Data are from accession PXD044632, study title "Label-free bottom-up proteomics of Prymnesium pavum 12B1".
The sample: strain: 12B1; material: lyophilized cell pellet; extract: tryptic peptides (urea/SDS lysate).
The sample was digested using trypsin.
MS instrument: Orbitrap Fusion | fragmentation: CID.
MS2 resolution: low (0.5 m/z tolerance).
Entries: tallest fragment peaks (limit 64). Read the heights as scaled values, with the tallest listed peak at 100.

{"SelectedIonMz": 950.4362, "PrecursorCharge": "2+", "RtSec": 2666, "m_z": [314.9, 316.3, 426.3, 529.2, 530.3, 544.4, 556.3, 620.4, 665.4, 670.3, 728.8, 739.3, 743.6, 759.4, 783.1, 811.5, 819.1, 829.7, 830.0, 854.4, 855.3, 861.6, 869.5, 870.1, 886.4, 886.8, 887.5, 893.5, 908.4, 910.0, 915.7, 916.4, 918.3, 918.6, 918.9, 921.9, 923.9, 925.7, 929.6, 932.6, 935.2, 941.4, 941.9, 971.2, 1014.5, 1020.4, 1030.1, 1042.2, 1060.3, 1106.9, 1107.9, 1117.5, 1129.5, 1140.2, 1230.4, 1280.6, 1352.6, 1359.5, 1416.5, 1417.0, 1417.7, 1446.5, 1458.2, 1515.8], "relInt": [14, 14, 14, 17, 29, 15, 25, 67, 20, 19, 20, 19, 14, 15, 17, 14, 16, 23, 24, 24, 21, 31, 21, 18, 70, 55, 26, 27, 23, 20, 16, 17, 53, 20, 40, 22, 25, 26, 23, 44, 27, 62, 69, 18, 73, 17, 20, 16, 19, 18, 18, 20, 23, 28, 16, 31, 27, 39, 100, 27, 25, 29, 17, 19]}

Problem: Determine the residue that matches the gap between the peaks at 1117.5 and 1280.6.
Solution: The gap amounts to 163.1; the matching residue is tyrosine (Y) at residue mass 163.1.

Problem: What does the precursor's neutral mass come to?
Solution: A neutral mass of 1898.858 Da follows from (m/z − 1.00728) × 2.

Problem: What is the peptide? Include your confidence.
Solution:
- ELLKGETDGSSYPSGGM[Oxidation]R (prob. 0.99)

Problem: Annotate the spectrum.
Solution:
1416.5: y14
1014.5: y10
886.4: b8
941.9: precursor-H2O++
620.4: y6
1359.5: y13
1280.6: b12
1129.5: y11
829.7: y16++
869.5: b8-NH3
1117.5: b11
670.3: b6
1230.4: y12